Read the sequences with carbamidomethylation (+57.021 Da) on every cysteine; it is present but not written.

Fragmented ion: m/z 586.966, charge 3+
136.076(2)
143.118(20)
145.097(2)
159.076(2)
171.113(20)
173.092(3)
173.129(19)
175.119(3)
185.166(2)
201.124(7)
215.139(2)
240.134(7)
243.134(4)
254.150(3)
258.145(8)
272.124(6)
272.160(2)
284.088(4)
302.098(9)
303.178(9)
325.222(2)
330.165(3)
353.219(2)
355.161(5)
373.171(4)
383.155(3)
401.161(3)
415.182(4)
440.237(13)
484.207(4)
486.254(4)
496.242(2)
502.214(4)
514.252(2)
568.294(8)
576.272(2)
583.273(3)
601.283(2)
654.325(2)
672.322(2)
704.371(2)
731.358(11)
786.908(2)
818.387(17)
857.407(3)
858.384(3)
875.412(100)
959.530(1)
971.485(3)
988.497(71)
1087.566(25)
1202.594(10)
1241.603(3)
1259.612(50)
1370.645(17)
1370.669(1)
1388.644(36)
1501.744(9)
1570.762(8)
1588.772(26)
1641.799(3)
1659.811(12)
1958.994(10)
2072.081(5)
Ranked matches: {"VASLEGDVLGSYQHGAR": 0.99}
Modifications: none; Molecular formula: C75H119N23O26; Monoisotopic mass: 1757.8697 Da; Intensity explained: 88%; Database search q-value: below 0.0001; Measured neutral mass: 1757.876 Da; Residues the ladder does not order: G15-A16
Peaks accounted for: Y immonium 136.076, a(2)+ 143.118, internal-AS 159.076, b(2)+ 171.113, internal-SL-CO 173.129, y(1)+ 175.119, internal-SL 201.124, internal-LE-CO 215.139, b(3)-H2O+ 240.134, internal-LE 243.134, b(3)+ 258.145, internal-GDV 272.124, internal-EGD-H2O 284.088, internal-EGD 302.098, y(3)+ 303.178, internal-SLE 330.165, b(4)-H2O+ 353.219, internal-LEGD 415.182, y(4)+ 440.237, y(5)+ 568.294, b(7)+ 672.322, y(6)+ 731.358, y(7)+ 818.387, y(8)-H2O+ 857.407, y(8)-NH3+ 858.384, y(8)+ 875.412, y(9)+ 988.497, y(10)+ 1087.566, y(11)+ 1202.594, y(12)-H2O+ 1241.603, y(12)+ 1259.612, y(13)-H2O+ 1370.645, y(13)+ 1388.644, y(14)+ 1501.744, y(15)-H2O+ 1570.762, y(15)+ 1588.772, y(16)-H2O+ 1641.799, y(16)+ 1659.811
Likely co-fragmented peptide: TAVINAASGRQTVDAALKDAQSR, charge 4, m/z 586.57; its peaks: b(2)+ 173.092, b(3)+ 272.160, y(5)+ 576.272, y(6)+ 704.371, y(9)+ 959.530, y(19)+ 1958.994, y(20)+ 2072.081

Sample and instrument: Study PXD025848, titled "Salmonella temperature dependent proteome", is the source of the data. In terms of species, the sample is from Salmonella enterica subsp. enterica serovar Typhimurium str. 14028S. Recorded for this sample: strain: 14028s (NCTC 12023); genotype: wild type; material: whole cell lysate; treatment: growth temperature 20 °C; medium: LB medium. The peptides result from digestion with trypsin. Spectra from Q Exactive.